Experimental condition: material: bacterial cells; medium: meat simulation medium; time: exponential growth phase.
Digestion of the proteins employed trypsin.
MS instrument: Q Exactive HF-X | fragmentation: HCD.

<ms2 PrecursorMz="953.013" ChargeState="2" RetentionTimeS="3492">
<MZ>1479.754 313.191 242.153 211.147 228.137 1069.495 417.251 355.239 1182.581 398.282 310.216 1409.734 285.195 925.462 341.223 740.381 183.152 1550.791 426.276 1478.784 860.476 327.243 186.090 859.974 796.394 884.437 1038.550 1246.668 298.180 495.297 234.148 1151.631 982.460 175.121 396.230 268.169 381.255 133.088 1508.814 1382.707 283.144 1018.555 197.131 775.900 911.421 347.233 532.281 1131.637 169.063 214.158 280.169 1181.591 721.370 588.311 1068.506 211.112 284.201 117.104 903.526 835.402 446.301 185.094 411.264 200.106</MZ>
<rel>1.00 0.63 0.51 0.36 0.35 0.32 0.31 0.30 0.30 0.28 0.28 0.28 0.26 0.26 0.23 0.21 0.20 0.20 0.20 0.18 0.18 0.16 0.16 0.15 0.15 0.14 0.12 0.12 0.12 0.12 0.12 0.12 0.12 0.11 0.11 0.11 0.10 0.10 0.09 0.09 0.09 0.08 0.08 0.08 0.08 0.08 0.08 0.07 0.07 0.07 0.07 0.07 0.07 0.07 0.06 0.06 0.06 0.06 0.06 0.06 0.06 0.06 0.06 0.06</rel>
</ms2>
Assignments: y1 175.121; a3 214.158; b3 242.153; PSI-H2O internal 280.169; GII internal 284.201; PSI internal 298.180; a4 327.243; b4 355.239; a5 398.282; PSIL internal 411.264; y3 417.251; b5 426.276; y4 532.281; y13++ 740.381; y14++ 775.900; y6 796.394; y7 911.421; y8 982.460; y9 1069.495; y10 1182.581; y12 1382.707; y13 1479.754; y14 1550.791
Candidate: AGIIAPSILSADYTN[Deamidated]LER
Posterior probability: 0.99
Other possibilities: none found
Elemental formula: C84H137N21O29
Calculated mass: 1903.9891 Da
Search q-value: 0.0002
Neutral mass: 1904.011 Da
Order not shown by the fragments: A1-I3, S7-I8, Y13-T14, L16-E17